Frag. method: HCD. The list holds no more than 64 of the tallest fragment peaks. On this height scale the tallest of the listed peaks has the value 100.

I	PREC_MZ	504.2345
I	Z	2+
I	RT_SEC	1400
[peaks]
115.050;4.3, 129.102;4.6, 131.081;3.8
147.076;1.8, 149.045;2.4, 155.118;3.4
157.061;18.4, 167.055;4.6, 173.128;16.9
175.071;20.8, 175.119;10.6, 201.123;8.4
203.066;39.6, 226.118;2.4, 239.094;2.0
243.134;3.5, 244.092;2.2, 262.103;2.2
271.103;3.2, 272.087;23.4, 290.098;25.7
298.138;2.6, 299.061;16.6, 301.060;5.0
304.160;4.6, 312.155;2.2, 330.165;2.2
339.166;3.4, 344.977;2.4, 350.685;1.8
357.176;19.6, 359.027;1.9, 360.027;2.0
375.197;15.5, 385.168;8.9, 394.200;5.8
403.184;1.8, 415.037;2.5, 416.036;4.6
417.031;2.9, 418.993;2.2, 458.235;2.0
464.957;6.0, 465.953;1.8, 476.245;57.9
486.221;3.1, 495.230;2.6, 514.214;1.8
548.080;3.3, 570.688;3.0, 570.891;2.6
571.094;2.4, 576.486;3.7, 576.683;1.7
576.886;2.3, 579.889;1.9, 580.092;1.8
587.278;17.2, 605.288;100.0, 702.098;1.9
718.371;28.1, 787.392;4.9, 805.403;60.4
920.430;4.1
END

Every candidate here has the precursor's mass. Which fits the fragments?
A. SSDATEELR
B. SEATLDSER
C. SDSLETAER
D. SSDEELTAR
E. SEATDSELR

Answer: C
How many b and y ions match? 5 for A, 3 for B, 11 for C, 5 for D and 2 for E.

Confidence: 99%
Assigned peaks: 175.119: y1; 304.160: y2; 375.197: y3; 476.245: y4; 605.288: y5; 718.371: y6; 805.403: y7; 920.430: y8; 203.066: b2; 290.098: b3; 403.184: b4; 458.235: y4-H2O; 587.278: y5-H2O; 350.685: y6-H2O++; 787.392: y7-H2O; 394.200: y7-H2O++; 272.087: b3-H2O; 385.168: b4-H2O; 514.214: b5-H2O; 175.071: a2; 262.103: a3; 495.230: prec-H2O++; 173.128: int(SL-CO); 201.123: int(SL); 243.134: int(LE); 312.155: int(SLE-H2O); 330.165: int(SLE)